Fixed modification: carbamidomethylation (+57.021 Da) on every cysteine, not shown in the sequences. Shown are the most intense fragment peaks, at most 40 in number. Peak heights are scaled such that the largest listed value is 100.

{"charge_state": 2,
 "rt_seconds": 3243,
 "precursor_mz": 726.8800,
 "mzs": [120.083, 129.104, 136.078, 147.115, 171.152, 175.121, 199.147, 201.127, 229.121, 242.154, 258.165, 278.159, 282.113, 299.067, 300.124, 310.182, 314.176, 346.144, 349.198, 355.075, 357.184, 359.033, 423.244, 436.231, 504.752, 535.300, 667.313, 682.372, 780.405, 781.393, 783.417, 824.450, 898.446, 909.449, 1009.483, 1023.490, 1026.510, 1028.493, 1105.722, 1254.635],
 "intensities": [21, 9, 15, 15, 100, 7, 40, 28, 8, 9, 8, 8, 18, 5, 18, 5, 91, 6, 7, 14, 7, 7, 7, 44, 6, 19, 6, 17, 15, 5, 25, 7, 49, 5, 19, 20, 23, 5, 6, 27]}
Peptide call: VVDLQDTFVSAMK
Conf.: 99%
Modifications: none | Precursor mass error: +8.6 ppm | Matched intensity: 76% | Backbone bonds with an ion: 11 of 12 | Measured neutral mass: 1451.745 Da | Order taken from the database: none
Fragment annotation:
171.152	a2
314.176	b3
898.446	y8
436.231	y4
199.147	b2
201.127	DL-CO internal
1254.635	y11
783.417	y7
1026.510	y9
120.083	immonium F
1009.483	y9-NH3
535.300	y5
682.372	y6
147.115	y1
129.104	y1-H2O
242.154	LQ internal
229.121	DL internal
278.159	y2
349.198	y3
357.184	DLQ internal
504.752	y9-H2O 2+

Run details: The biological source of the sample is Homo sapiens. Fragmentation method: HCD.